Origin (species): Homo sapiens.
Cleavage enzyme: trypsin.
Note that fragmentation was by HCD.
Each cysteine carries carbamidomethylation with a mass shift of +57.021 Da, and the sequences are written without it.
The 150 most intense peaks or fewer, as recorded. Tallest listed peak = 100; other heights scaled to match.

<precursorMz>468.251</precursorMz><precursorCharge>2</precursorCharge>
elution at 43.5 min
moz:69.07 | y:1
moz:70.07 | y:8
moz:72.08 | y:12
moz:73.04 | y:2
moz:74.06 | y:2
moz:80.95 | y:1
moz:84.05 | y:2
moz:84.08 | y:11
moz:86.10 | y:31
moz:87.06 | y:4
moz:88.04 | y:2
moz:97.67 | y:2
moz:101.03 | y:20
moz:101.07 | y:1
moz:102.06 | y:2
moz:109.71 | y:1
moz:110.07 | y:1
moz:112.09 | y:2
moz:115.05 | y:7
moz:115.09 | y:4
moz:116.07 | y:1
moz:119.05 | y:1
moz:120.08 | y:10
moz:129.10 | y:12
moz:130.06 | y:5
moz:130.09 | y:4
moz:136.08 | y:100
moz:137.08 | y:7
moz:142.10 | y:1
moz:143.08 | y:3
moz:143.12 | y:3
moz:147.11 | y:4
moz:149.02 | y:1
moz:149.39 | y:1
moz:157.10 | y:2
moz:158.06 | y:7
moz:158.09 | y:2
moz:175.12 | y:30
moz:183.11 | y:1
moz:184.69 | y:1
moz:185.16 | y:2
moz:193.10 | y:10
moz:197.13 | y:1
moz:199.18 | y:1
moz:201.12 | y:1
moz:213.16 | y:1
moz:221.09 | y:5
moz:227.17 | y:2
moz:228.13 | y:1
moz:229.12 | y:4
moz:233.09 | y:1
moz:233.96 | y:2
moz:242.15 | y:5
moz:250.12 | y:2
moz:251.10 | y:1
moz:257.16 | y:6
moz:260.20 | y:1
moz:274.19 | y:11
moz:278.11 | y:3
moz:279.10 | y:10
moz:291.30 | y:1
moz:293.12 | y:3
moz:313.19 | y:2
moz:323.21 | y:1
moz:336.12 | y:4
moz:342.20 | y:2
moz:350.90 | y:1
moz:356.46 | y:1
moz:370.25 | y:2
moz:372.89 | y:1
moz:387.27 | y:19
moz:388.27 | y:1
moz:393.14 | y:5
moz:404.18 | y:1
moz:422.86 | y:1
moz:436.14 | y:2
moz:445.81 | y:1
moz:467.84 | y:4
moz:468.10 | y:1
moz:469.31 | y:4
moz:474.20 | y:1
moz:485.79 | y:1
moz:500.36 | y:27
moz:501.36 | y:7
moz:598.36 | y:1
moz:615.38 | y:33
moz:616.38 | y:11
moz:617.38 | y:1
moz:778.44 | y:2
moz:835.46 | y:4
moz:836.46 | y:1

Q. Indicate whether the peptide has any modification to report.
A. Yes. To be listed: carbamylation on the N-terminus.

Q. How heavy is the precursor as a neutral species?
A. (m/z − 1.00728) × 2 = 934.487 Da.

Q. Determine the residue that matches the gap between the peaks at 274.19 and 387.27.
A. Observed difference: 113.08. Matching residue: leucine or isoleucine (L/I). Residue mass: 113.08.

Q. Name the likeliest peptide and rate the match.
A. [+43.0058]-GGYDLLVR
ID confidence: 99%

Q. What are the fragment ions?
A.
mz,ion
72.08,imm(V)
73.04,a1
86.10,imm(L/I)
88.04,imm(D)
101.03,b1
112.09,imm(R-NH3)
136.08,imm(Y)
137.08,imm(Y) iso1
158.06,b2
158.09,y1-NH3
175.12,y1
185.16,int. LV-CO
193.10,int. GY-CO
199.18,int. LL-CO
201.12,int. DL-CO
213.16,int. LV
221.09,int. GY
227.17,int. LL
229.12,int. DL
251.10,int. YD-CO
257.16,y2-NH3
274.19,y2
279.10,int. YD
293.12,a3
336.12,int. GYD
370.25,y3-NH3
387.27,y3
388.27,y3 iso1
436.14,b4
500.36,y4
501.36,y4 iso1
598.36,y5-NH3
615.38,y5
616.38,y5 iso1
778.44,y6
835.46,y7
836.46,y7 iso1

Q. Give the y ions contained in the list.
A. y1, y2, y3, y4, y5, y6 and y7.

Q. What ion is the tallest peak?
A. The ion observed at m/z 136.08 is imm(Y). It represents the immonium ion of tyrosine.